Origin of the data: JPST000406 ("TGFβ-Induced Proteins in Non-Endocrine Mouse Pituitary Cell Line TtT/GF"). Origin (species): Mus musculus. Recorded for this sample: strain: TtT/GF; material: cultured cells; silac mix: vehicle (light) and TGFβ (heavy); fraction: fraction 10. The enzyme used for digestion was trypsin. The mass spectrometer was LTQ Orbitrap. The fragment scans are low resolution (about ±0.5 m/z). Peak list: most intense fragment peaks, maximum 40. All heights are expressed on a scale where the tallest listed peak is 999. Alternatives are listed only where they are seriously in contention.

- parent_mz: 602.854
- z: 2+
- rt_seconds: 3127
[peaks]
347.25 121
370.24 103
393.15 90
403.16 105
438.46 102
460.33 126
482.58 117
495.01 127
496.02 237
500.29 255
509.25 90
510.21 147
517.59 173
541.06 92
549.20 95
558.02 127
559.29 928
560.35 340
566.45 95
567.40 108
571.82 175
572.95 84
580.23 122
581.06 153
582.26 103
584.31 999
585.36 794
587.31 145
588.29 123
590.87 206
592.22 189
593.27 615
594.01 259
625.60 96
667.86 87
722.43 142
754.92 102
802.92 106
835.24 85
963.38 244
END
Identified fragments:
- 509.25: y4
- 580.23: y5 +A
- 722.43: y7 +AA
- 835.24: y8 +I
- 963.38: y9 +Q
- 370.24: b3 +LQQ
- 594.01: prec-H2O++
ID: LQQIAAALENK[Label:13C(6)] [55%]
Measured neutral mass: 1203.693 Da